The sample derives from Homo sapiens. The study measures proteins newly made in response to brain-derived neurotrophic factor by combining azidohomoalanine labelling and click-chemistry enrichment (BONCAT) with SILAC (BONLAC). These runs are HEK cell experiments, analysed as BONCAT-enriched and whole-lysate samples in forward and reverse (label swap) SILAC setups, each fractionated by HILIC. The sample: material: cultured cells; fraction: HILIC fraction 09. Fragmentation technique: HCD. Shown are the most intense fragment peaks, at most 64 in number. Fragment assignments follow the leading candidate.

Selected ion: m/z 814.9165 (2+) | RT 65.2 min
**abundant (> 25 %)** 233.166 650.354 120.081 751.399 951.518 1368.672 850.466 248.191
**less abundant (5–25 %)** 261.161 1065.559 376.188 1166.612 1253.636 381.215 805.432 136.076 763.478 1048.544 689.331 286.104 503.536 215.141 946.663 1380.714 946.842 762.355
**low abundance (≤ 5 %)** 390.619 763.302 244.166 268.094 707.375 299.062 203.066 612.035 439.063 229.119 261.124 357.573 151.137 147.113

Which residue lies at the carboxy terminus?
Lysine [K].

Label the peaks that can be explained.
y1+ +K = 147.11 | y3+ +SF = 381.22 | y6+ +PTA = 650.35 | y7+ +T = 751.40 | y8+ +V = 850.47 | y9+ +T = 951.52 | y10+ +N = 1065.56 | y11+ +T = 1166.61 | y12+ +S = 1253.64 | y13+ +D = 1368.67 | b2+ +FI = 261.16 | b3+ +D = 376.19 | y10-NH3+ = 1048.54 | a2+ = 233.17 | DS internal = 203.07 | ID internal = 229.12 | imm F = 120.08

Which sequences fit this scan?
1. FIDSTNTVTPTASFK	0.99

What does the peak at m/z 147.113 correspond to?
The ion y1+ gives the peak at m/z 147.113; it corresponds to the last residue (K), charge 1+.

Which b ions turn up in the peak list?
b2 and b3.

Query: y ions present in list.
y1, y3, y6, y7, y8, y9, y10, y11, y12 and y13.